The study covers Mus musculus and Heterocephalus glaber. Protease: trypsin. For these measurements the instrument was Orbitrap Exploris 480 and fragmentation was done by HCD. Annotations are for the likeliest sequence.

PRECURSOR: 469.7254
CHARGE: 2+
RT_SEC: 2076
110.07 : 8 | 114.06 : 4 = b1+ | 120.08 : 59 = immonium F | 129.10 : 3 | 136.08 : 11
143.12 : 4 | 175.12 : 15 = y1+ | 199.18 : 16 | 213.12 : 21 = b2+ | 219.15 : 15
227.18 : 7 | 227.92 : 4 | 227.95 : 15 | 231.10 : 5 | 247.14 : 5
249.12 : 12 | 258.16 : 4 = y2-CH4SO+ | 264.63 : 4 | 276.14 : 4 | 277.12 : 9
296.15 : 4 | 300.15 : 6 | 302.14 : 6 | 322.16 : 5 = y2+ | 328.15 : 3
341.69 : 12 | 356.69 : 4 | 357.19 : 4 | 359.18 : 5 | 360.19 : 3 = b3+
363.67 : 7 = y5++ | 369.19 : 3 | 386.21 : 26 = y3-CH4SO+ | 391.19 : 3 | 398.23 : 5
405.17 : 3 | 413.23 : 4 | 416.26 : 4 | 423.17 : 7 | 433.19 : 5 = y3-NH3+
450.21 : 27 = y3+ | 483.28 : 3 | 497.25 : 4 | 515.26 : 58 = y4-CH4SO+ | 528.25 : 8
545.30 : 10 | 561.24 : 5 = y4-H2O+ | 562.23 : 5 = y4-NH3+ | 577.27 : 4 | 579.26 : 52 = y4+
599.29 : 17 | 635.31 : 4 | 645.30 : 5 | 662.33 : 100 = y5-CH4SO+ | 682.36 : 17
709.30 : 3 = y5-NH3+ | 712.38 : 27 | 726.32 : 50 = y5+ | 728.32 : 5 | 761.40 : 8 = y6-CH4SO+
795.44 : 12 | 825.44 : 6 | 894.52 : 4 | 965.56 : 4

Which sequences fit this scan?
1. (ac)-AVFEQM(ox)R (very high, 99%)
Probable second peptide in the scan: M(ox)KM(ox)PYTEAVIHEIQR (4+), giving 276.14 [b2+] | 416.26 [y3+] | 423.17 [b3+] | 545.30 [y4+] | 682.36 [y5+] | 795.44 [y6+]